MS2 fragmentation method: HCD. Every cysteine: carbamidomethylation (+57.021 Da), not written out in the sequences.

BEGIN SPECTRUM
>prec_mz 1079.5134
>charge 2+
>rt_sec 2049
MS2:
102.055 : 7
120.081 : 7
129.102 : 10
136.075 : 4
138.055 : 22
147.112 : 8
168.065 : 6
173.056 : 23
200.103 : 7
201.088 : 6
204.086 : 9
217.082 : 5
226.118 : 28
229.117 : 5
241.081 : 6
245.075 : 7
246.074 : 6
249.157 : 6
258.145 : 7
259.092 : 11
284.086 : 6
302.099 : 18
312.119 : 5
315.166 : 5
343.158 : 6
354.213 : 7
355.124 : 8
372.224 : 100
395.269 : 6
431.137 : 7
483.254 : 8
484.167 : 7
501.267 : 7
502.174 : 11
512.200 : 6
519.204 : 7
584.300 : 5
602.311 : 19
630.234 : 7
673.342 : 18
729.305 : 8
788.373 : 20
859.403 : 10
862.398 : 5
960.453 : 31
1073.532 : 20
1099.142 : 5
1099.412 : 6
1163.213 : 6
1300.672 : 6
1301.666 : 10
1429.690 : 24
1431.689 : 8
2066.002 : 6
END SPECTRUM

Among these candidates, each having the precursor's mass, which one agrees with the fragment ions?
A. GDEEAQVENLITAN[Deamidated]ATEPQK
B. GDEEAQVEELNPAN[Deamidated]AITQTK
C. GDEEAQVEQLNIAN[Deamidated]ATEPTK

Select A (GDEEAQVENLITAN[Deamidated]ATEPQK).

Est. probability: 99%
Identified fragments: 147.112 y1, 372.224 y3, 501.267 y4, 602.311 y5, 673.342 y6, 788.373 y7, 859.403 y8, 960.453 y9, 1073.532 y10, 1300.672 y12, 1429.690 y13, 173.056 b2, 302.099 b3, 431.137 b4, 502.174 b5, 630.234 b6, 729.305 b7, 129.102 y1-H2O, 258.145 y2-NH3, 354.213 y3-H2O, 483.254 y4-H2O, 584.300 y5-H2O, 284.086 b3-H2O, 484.167 b5-H2O, 200.103 internal AQ, 217.082 internal DE-CO, 226.118 internal PQ, 229.117 internal VE, 241.081 internal EE-H2O, 245.075 internal DE, 259.092 internal EE, 343.158 internal VEN, 102.055 E immonium, 1301.666 y12 isotope